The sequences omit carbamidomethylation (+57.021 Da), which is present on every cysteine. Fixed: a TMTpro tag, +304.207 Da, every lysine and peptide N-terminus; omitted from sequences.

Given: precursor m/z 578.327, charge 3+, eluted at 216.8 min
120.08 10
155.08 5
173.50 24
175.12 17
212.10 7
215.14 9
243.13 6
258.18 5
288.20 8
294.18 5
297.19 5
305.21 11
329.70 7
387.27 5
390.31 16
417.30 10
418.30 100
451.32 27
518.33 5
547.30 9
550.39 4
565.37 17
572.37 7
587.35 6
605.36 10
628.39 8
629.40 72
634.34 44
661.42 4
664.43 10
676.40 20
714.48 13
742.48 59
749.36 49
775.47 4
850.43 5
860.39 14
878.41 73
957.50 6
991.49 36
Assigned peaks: y1 +R (175.12), y2 +L (288.20), y3 +V (387.27), y4 +C (547.30), y5 +S (634.34), y6 +D (749.36), y7 +E (878.41), y8 +I (991.49), b1 +I (418.30), b3 +PG (572.37), b4 +G (629.40), b5 +I (742.48), y7-H2O (860.39), a1 (390.31), a5 (714.48), internal PG (155.08), internal PGG (212.10), internal IE-CO (215.14), internal IE (243.13), tag ion (305.21)
ID: IPGGIIEDSCVLR
Reliability: 0.99
Could also be: n/a
Mods: only the fixed ones | Theoretical neutral mass: 1731.9514 Da | Backbone bonds with an ion: 11 of 12 | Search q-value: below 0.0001 | Taxon: Mus musculus | Residues whose order the peaks leave open: P2-G3

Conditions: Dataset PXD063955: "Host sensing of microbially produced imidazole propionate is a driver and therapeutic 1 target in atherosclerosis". The biological material was derived from Mus musculus. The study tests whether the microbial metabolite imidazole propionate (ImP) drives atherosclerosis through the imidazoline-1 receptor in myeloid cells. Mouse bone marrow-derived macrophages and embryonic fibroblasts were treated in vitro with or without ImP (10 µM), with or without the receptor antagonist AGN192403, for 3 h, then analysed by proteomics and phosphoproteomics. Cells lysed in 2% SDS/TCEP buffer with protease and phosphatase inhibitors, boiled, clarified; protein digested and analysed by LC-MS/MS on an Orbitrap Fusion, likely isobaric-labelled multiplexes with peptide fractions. Proteins were cut into peptides with trypsin. Setup: Orbitrap Fusion, HCD.